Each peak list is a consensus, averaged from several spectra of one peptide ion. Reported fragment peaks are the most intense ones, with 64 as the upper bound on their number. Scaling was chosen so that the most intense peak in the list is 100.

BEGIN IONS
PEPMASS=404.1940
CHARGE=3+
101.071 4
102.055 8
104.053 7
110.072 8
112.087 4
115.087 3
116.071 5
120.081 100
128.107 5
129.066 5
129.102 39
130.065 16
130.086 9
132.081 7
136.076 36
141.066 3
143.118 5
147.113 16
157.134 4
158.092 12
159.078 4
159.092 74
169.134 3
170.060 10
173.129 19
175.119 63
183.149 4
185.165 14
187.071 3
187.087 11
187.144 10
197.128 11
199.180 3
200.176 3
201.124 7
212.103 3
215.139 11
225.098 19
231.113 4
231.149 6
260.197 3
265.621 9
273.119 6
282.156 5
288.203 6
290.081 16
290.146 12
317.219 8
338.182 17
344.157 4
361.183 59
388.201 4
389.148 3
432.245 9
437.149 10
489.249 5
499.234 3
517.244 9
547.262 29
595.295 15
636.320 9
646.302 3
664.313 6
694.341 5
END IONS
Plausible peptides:
  KVC[Carbamidomethyl]EFWADR 0.99
Modifications: carbamidomethylation on C3
Chemical formula: C54H79N15O15S
Theoretical neutral mass: 1209.5601 Da
Intensity explained: 55%
Backbone bonds with an ion: 6 of 8
Protein match: Trehalose-6-phosphate hydrolase (treC, P28904)
Position in protein: 184-192
Protein's organism: Escherichia coli
Marked peaks: immonium E (102.055) | immonium R-17 (112.087) | immonium F (120.081) | y1-17 (158.092) | AD-28 internal (159.078) | immonium W (159.092) | y1 (175.119) | AD internal (187.071) | a2 (200.176) | y4-17^2+ (265.621) | y2-17 (273.119) | C[Carbamidomethyl]E internal (290.081) | y2 (290.146) | y3-17 (344.157) | y3 (361.183) | b3 (388.201) | VC[Carbamidomethyl]E internal (389.148) | C[Carbamidomethyl]EF internal (437.149) | a4 (489.249) | b4-18 (499.234) | b4 (517.244) | y4 (547.262) | a5 (636.320) | b5-18 (646.302) | b5 (664.313)

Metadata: Sample species: Escherichia coli. Fragmentation method: HCD.